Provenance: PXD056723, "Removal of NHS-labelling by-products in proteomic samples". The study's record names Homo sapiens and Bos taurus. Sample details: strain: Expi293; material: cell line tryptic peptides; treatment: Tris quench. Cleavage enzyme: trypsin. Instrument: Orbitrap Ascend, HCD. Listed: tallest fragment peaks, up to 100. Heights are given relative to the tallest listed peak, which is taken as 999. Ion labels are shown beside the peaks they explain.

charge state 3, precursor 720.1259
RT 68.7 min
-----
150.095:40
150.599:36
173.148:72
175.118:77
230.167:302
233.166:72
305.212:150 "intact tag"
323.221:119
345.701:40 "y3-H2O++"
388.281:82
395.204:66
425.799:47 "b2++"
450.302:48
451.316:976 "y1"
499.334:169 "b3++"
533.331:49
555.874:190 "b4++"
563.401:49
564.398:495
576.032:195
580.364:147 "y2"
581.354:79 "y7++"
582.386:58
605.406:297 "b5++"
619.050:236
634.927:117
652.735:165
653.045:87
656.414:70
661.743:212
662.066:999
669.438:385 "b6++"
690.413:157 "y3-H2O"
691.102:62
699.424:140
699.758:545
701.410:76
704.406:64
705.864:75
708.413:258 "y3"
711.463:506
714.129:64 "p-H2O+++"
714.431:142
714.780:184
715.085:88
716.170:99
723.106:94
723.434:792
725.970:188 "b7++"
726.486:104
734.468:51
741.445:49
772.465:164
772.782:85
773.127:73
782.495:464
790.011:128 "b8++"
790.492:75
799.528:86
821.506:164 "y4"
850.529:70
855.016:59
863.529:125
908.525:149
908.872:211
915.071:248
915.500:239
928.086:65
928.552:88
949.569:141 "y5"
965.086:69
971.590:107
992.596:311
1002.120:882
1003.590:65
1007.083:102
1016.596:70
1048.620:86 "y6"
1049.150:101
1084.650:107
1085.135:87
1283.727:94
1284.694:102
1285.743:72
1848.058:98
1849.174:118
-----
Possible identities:
1. [+304.2071]-K[+304.2071]LFLVQLQEK[+304.2071]: near certain, 99%
PTMs: a TMTpro tag on the N-terminus, a TMTpro tag on K1 and a TMTpro tag on K10 | Calculated mass: 2157.3707 Da | Explained intensity: 24% | Bonds covered: 8 of 9 | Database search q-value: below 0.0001 | Measured neutral mass: 2157.356 Da | Residues the ladder does not order: K1-L2